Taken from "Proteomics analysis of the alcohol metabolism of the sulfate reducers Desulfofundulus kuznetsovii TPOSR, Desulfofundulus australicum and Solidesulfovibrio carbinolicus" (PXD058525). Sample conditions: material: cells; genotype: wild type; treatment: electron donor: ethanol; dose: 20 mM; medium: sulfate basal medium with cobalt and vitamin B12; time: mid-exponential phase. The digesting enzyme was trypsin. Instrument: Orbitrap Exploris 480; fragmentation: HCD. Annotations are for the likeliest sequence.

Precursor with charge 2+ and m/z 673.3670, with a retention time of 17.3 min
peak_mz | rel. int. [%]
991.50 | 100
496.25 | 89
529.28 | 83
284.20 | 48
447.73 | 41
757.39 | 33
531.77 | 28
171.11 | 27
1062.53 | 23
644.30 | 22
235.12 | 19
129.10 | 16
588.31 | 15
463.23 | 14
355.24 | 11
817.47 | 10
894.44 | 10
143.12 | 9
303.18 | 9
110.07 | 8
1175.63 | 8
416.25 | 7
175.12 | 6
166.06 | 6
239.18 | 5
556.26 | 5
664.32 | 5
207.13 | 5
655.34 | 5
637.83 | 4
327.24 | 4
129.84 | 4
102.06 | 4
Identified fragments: y1 (175.12); y3 (303.18); y5 (529.28); y6 (644.30); y7 (757.39); y8 (894.44); y8^2 (447.73); y9 (991.50); y9^2 (496.25); y10 (1062.53); y10^2 (531.77); y11 (1175.63); y11^2 (588.31); b2 (171.11); b3 (284.20); b4 (355.24); b8 (817.47); a2 (143.12); a4 (327.24); internal PH-CO (207.13); internal PH (235.12); internal PHID (463.23); immonium E (102.06); immonium H (110.07)
Possible sequences:
1. AVIAPHIDPEAGR, 99%
Molecular formula: C59H96N18O18
Backbone bonds with an ion: 9 of 12
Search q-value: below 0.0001
From protein: AmmeMemoRadiSam system protein B (amrB, A0A4P6HHY8)
Residues: 152-164
Neutral mass: 1344.719 Da
Residues the ladder does not order: A1-V2, P9-E10, A11-G12